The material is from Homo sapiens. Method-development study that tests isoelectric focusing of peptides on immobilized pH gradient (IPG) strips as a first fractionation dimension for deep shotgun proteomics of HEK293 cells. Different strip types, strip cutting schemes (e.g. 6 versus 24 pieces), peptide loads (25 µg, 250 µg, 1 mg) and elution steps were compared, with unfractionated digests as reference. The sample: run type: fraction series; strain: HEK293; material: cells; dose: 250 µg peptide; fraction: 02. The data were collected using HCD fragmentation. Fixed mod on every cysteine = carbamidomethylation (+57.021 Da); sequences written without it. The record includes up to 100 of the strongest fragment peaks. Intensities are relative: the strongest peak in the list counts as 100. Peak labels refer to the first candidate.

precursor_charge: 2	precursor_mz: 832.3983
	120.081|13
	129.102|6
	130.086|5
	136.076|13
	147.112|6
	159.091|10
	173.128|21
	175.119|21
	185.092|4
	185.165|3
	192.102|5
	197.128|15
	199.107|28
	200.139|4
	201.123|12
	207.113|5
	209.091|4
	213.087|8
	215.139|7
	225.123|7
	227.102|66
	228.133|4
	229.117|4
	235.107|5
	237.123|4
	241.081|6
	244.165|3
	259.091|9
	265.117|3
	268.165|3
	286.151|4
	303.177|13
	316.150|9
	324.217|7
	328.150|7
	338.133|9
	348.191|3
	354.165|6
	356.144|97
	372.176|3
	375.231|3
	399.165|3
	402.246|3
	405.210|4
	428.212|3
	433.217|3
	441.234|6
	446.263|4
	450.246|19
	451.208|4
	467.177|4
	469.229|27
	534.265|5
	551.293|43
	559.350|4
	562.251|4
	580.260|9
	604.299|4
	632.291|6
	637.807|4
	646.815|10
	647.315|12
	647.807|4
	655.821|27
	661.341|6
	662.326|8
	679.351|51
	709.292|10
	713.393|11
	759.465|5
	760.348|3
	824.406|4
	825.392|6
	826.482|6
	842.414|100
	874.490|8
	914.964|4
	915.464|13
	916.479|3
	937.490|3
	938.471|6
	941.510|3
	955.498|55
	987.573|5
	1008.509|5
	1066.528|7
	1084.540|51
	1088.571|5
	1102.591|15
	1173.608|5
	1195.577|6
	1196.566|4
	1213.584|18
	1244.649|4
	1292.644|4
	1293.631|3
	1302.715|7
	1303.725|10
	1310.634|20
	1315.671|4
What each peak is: 120.081 is imm(F), 136.076 is imm(Y), 175.119 is y(1), 197.128 is a(2), 199.107 is int. EP-CO, 207.113 is b(2)-H2O, 209.091 is int. EP-H2O, 225.123 is b(2), 227.102 is int. EP, 241.081 is int. EE-H2O, 259.091 is int. EE, 286.151 is y(2)-NH3, 303.177 is y(2), 338.133 is int. EPE-H2O, 354.165 is b(3), 356.144 is int. EPE, 372.176 is int. EEL, 405.210 is int. LYQ, 450.246 is y(3), 469.229 is int. LEPE, 534.265 is y(4)-NH3, 551.293 is y(4), 562.251 is b(5)-H2O, 580.260 is b(5), 632.291 is int. PEELY, 646.815 is y(10)-H2O++, 647.315 is y(10)-H2O++ M+1, 655.821 is y(10)++, 661.341 is y(5)-H2O, 662.326 is y(5)-NH3, 679.351 is y(5), 760.348 is int. PEELYQ, 824.406 is y(6)-H2O, 825.392 is y(6)-NH3, 842.414 is y(6), 937.490 is y(7)-H2O, 938.471 is y(7)-NH3, 955.498 is y(7), 1066.528 is y(8)-H2O, 1084.540 is y(8), 1195.577 is y(9)-H2O, 1213.584 is y(9), 1310.634 is y(10)
Best candidate: (-17.03)-QLEPEELYQTFQR 0.99
Modified residues: cyclisation to pyroglutamate on the N-terminus; Mass error: -4.1 ppm; Intensity explained: 72%; Source protein: Elongation factor 2 (EEF2, P13639); Residues: 168-180; Measured neutral mass: 1662.782 Da; Residues the ladder does not order: Q1-L2